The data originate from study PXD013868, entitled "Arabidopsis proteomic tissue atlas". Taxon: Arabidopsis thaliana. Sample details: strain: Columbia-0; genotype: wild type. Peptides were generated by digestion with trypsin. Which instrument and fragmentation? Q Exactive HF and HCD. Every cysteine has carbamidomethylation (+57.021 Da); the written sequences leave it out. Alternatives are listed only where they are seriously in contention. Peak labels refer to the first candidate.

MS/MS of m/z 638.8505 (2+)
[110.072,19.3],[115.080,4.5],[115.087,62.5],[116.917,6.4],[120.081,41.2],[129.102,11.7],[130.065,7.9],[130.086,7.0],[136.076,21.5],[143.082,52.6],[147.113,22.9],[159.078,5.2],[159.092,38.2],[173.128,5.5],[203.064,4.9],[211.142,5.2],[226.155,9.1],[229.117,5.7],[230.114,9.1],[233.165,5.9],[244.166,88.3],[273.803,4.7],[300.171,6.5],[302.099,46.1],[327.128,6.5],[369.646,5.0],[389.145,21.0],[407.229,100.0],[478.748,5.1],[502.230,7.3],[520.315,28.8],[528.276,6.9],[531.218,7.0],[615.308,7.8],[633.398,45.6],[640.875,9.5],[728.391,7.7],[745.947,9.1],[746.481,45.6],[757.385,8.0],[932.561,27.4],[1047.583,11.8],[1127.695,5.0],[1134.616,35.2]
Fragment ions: 147.113 y1 +K, 244.166 y2 +P, 407.229 y3 +Y, 520.315 y4 +I, 633.398 y5 +L, 746.481 y6 +L, 932.561 y7 +W, 1047.583 y8 +D, 1134.616 y9 +S, 143.082 b2 +AA, 230.114 b3 +S, 531.218 b5 +DW, 757.385 b7 +LL, 129.102 y1-18, 130.086 y1-17, 226.155 y2-18, 327.128 b4-18, 115.087 a2, 203.064 SD internal, 300.171 WL internal, 389.145 SDW internal, 502.230 SDWL internal, 136.076 Y immonium, 159.092 W immonium
ID: AASDWLLIYPK [near certain, 99%]
Mods: none; Molecular formula: C62H93N13O16; Mass error: +0.1 ppm; Backbone bonds with an ion: 9 of 10; Observed mass: 1275.686 Da; Stretches of unproven order: none